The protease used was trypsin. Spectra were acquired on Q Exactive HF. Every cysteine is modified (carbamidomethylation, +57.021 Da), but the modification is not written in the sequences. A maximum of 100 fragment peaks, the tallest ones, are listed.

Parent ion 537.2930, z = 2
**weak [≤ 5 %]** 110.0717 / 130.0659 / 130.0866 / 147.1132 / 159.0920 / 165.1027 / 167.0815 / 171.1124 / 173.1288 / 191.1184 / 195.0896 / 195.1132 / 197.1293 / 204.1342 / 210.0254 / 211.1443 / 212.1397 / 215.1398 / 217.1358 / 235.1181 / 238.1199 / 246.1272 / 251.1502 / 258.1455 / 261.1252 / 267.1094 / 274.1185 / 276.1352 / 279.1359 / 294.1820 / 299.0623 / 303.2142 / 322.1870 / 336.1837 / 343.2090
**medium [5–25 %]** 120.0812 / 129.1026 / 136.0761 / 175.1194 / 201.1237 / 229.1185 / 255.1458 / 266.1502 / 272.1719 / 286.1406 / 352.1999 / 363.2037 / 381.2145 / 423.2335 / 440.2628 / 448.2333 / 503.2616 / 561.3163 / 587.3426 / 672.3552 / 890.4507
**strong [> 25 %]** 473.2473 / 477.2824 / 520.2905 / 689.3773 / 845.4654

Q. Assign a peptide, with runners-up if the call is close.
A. DLGVQISWR, 99%

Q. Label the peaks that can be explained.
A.
159.09,imm(W)
171.11,internal LG
175.12,y(1)
201.12,a(2)
229.12,b(2)
258.15,a(3)
274.12,internal SW
286.14,b(3)
336.18,y(5)-18^2+
423.23,y(7)^2+
448.23,y(3)
561.32,y(4)
672.36,y(5)-17
689.38,y(5)
845.47,y(7)